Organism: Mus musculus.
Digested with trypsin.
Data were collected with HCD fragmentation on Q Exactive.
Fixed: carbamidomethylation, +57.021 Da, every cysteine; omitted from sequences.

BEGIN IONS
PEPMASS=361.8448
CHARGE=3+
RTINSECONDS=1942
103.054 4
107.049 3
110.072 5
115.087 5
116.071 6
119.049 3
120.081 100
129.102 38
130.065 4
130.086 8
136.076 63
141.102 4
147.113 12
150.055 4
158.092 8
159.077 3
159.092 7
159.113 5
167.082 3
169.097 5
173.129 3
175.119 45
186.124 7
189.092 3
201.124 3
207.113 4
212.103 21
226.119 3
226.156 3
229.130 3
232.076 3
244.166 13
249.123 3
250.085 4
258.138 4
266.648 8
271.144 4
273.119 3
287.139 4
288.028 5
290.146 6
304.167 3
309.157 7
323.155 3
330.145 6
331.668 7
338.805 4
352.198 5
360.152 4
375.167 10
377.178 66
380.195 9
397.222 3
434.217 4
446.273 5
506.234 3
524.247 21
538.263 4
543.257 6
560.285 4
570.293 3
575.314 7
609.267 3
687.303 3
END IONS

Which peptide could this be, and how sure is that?
* GKPNYFSDR (confidence 98%)

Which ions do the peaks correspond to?
120.081 -> imm F, 136.076 -> imm Y, 158.092 -> y1-NH3, 169.097 -> b2-NH3, 175.119 -> y1, 186.124 -> b2, 189.092 -> y3^2, 212.103 -> int(PN), 226.156 -> int(KP), 273.119 -> y2-NH3, 290.146 -> y2, 360.152 -> y3-NH3, 375.167 -> int(PNY), 377.178 -> y3, 380.195 -> b4-NH3, 397.222 -> b4, 506.234 -> y4-H2O, 524.247 -> y4, 543.257 -> b5-NH3, 560.285 -> b5, 609.267 -> int(PNYFS), 687.303 -> y5

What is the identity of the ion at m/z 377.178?
The ion y3 gives the peak at m/z 377.178; it corresponds to the last 3 residues (SDR), charge 1+.

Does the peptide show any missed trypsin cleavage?
None present.